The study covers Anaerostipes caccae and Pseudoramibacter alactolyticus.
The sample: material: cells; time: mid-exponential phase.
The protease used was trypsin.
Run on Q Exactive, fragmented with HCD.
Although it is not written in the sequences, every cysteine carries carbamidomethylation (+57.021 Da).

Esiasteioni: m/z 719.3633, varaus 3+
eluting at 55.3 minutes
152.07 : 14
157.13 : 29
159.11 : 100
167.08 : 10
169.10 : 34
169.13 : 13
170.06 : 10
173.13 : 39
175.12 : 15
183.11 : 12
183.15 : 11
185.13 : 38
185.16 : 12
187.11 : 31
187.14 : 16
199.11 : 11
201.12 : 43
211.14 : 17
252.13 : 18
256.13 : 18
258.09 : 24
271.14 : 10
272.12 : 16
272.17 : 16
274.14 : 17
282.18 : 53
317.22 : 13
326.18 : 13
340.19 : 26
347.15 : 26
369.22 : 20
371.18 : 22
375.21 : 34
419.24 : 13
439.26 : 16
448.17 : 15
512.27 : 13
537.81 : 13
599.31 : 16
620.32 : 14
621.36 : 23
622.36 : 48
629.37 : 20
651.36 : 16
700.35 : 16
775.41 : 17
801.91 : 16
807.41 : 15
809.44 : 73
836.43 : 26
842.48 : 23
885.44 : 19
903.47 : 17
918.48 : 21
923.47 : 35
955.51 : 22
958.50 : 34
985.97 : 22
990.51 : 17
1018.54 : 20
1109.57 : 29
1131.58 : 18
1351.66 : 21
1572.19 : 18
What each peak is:
- 375.21: y3 +PMK
- 512.27: y4 +H
- 599.31: y5 +S
- 809.44: y7 +PL
- 923.47: y8 +N
- 1109.57: y9 +W
- 1351.66: y11 +NQ
- 885.44: y15^2
- 187.11: b2 +SV
- 274.14: b3 +S
- 169.10: b2-H2O
- 256.13: b3-H2O
- 369.22: b4-H2O
- 159.11: a2
- 272.12: internal VGD
Ranked matches:
#1 SVSLVGDFNQWNPLSHPMK, 0.99
Modified residues: none; Formula: C97H146N26O28S; Precursor error: +7.4 ppm; Matched intensity: 32%; Bond coverage: 10 of 18; From protein: 1,4-alpha-glucan branching enzyme GlgB (glgB, B0M9W1); Species: Anaerostipes caccae; Observed mass: 2155.068 Da; Residues the ladder does not order: S1-V2, V5-F8, N9-Q10, P13-L14, P17-K19